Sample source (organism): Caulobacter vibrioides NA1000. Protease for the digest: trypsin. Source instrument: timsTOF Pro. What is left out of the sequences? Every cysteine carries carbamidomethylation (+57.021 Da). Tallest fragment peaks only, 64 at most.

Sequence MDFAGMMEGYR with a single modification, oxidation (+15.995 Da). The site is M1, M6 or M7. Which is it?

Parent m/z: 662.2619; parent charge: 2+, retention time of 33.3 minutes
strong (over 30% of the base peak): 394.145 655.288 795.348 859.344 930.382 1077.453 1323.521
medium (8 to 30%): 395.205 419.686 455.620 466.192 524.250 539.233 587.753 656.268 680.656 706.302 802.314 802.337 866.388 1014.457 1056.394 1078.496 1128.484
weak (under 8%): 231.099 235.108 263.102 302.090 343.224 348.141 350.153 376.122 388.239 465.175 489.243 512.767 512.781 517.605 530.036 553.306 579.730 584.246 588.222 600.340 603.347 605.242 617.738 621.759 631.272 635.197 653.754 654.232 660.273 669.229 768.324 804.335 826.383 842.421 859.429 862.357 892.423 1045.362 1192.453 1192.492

Assigned site M6: MDFAGM[Oxidation]MEGYR. For y5 at 655.288 and b6 at 669.229, M6 gives a match and placement on M7 gives none. A modification at M6 accounts for y7 at 859.344, y8 at 930.382 and y9 at 1077.453, whereas one at M1 does not.

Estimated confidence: secure
Peak identities: y3 (395.205), y4 (524.250), y5 (655.288), y6 (802.314), y7 (859.344), y8 (930.382), y9 (1077.453), y9^2+ (539.233), y10 (1192.492), b3 (394.145), b4 (465.175), b6 (669.229), y7-CH4SO (795.348), y8-CH4SO (866.388), y10-CH4SO (1128.484), y10-NH3^2+ (588.222), b6-CH4SO (605.242), precursor-NH3^2+ (653.754), precursor (1323.521), internal DF-CO (235.108), internal DF (263.102)